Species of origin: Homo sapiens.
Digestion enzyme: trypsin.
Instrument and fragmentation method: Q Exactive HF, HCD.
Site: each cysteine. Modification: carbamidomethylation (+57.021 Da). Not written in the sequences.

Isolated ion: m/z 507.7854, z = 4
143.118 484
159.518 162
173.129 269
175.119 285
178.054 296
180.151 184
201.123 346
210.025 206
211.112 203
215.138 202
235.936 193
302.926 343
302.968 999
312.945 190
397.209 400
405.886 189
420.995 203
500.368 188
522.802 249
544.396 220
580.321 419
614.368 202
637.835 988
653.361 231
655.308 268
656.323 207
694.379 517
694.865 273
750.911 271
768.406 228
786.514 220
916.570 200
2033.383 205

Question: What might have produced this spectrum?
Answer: EVVSLLLDDEELEKKLR
How sure: 99%
Next best: nothing close

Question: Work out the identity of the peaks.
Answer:
  637.84 y10++
  694.38 y11++
  580.32 y9++
  397.21 b4-H2O
  201.12 a2
  175.12 y1
  750.91 y12++
  522.80 y8++
  544.40 y4
  786.51 y6
  211.11 b2-H2O

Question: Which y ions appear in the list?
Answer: y1, y4, y6, y8, y9, y10, y11 and y12.

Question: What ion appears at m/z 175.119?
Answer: The ion y1 gives the peak at m/z 175.119; it corresponds to the last residue (R), charge 1+.

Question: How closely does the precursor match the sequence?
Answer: Against the calculated m/z of 507.7860, the error is -1.3 ppm.

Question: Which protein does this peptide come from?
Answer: Chromatin-remodeling ATPase INO80 (INO80, Q9ULG1), residues 1263 to 1279.